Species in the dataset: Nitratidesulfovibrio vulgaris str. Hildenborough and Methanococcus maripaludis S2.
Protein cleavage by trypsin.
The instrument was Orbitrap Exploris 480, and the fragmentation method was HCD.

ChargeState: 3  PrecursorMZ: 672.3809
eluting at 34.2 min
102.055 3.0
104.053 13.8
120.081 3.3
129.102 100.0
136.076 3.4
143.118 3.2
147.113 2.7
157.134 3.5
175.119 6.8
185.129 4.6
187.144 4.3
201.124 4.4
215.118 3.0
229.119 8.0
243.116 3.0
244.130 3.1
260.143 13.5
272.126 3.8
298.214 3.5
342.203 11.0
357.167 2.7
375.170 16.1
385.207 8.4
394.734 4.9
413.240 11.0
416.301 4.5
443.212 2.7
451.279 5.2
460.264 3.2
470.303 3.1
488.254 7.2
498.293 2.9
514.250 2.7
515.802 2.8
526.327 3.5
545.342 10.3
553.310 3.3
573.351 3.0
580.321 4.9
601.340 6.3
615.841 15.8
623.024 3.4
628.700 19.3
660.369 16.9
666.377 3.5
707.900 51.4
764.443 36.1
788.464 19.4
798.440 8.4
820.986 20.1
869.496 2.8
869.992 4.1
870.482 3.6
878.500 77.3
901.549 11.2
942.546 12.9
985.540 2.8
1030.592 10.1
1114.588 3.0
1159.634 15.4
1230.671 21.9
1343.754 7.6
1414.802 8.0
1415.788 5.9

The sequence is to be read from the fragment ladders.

Precursor (3+) at m/z 672.3809: neutral mass 2014.121 Da.

In the y series, reading runs from the C-terminus and begins at water plus a proton (19.018):
y1 175.119: +156.101 = R
y3 416.301: +241.182 = possibly K + L/I (order not shown)
y4 545.342: +129.041 = E
y5 660.369: +115.027 = D
y6 788.464: +128.095 = K
y7 901.549: +113.085 = L/I
y8 1030.592: +129.043 = E
y9 1159.634: +129.042 = E
y10 1230.671: +71.037 = A
y11 1343.754: +113.083 = L/I
y12 1414.802: +71.048 = A
Spacing between the final y ion and MH+: 600.33 = a gap, left open

The b-ion series, read from the N-terminus, with a start of 1.007 (one proton):
b2 260.143: +259.136 = possibly K + M (order not shown)
b3 375.170: +115.027 = D
b4 488.254: +113.084 = L/I
b5 601.340: +113.086 = L/I
b 985.540: +384.200 = a gap, left open
b 1114.588: +129.048 = E

These steps get as far as (259.136 Da)DLLALAEELKDE(241.182 Da)R, leaving the gaps open. L = Leu or Ile.

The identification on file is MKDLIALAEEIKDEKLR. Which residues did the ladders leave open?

MK accounts for the 259.136 gap (calc. 259.135).
KL accounts for the 241.182 gap (calc. 241.179).
Whole peptide: calculated 2014.113 Da, measured 2014.121.

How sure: secure
Fragment assignments: immonium E = 102.055 | immonium M = 104.053 | internal-IA-28 = 157.134 | y1 = 175.119 | internal-IA = 185.129 | internal-DL-28 = 201.124 | internal-DL = 229.119 | b2-17 = 243.116 | internal-KD = 244.130 | b2 = 260.143 | internal-LIA = 298.214 | internal-DLI = 342.203 | b3 = 375.170 | internal-ALAE = 385.207 | y6(2+) = 394.734 | internal-DLIA = 413.240 | y3 = 416.301 | internal-LAEE = 443.212 | y7(2+) = 451.279 | b4 = 488.254 | y8(2+) = 515.802 | y4 = 545.342 | y9(2+) = 580.321 | b5 = 601.340 | y10(2+) = 615.841 | y16(3+) = 628.700 | y5 = 660.369 | precursor-18(3+) = 666.377 | y12(2+) = 707.900 | y13(2+) = 764.443 | y6 = 788.464 | y14(2+) = 820.986 | y15-18(2+) = 869.496 | y15-17(2+) = 869.992 | y15(2+) = 878.500 | y7 = 901.549 | y16(2+) = 942.546 | b9 = 985.540 | y8 = 1030.592 | b10 = 1114.588 | y9 = 1159.634 | y10 = 1230.671 | y11 = 1343.754 | y12 = 1414.802